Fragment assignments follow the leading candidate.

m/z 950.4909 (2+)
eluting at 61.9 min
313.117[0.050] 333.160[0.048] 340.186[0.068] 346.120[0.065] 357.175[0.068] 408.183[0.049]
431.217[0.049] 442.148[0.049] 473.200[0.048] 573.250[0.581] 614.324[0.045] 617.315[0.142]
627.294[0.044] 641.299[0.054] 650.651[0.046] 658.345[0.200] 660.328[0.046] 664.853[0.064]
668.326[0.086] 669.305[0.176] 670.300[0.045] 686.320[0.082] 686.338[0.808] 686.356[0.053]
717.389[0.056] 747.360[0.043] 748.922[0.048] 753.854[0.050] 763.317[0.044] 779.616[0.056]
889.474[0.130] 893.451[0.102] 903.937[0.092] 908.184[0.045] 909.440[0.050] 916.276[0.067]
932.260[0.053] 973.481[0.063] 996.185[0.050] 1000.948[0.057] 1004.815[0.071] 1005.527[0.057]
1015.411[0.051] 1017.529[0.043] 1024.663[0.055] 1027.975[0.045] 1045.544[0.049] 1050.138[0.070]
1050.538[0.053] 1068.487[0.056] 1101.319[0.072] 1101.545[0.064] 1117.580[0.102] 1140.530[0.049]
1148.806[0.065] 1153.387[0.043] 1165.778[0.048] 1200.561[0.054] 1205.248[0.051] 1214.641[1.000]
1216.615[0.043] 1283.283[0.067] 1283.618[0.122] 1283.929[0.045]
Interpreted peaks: y7 889.474, y9 1117.580, y10 1214.641, b3 346.120, b5 573.250, b6 686.338, b6-H2O 668.326, b6-NH3 669.305, internal-IPE 340.186, internal-EIN 357.175
Rank 1: TDEINIPDIPEFEIVR
Est. probability: 0.90
Modified residues: none | Molecular formula: C85H134N20O29 | Error: +2.5 ppm | Bond coverage: 5 of 15 | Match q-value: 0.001 | Species: Candidatus Lokiarchaeum

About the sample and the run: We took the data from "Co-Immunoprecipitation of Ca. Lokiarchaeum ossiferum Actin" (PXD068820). Species: Candidatus Lokiarchaeum ossiferum. The digest was prepared with trypsin. Tandem mass spectra were obtained on timsTOF HT.